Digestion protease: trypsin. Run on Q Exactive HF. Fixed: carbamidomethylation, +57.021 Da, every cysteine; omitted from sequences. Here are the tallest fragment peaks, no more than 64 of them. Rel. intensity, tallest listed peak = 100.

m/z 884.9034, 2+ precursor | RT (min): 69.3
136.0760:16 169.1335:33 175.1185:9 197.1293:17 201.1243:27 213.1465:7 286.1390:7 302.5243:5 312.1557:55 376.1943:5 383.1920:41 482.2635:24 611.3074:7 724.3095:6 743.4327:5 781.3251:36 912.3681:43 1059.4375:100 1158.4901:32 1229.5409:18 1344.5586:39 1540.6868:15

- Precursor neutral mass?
  Taking the proton mass 1.00728 off the m/z and then multiplying by 2 gives 1767.792 Da.

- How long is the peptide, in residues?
  16 residues in total.

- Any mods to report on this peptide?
  The answer is no.

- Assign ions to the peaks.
  175.1185	y1
376.1943	y3
724.3095	y6
781.3251	y7
912.3681	y8
1059.4375	y9
1158.4901	y10
1229.5409	y11
1344.5586	y12
1540.6868	y14
611.3074	b6
201.1243	a2
169.1335	internal VP-CO
197.1293	internal VP
286.1390	internal VDA
312.1557	internal PVD
383.1920	internal PVDA
482.2635	internal PVDAV

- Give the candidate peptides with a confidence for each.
  EVPVDAVFMGSCTNSR
Estimated probability: 85%
Next best: DIPVDAVFMGSCTNSR 15%

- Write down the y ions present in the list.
  y1, y3, y6, y7, y8, y9, y10, y11, y12 and y14.

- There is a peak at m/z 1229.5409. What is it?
  Peak at m/z 1229.5409, assigned y11: the last 11 residues (AVFMGSCTNSR), charge 1+.

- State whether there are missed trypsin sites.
  Missed cleavages: none.

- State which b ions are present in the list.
  b6.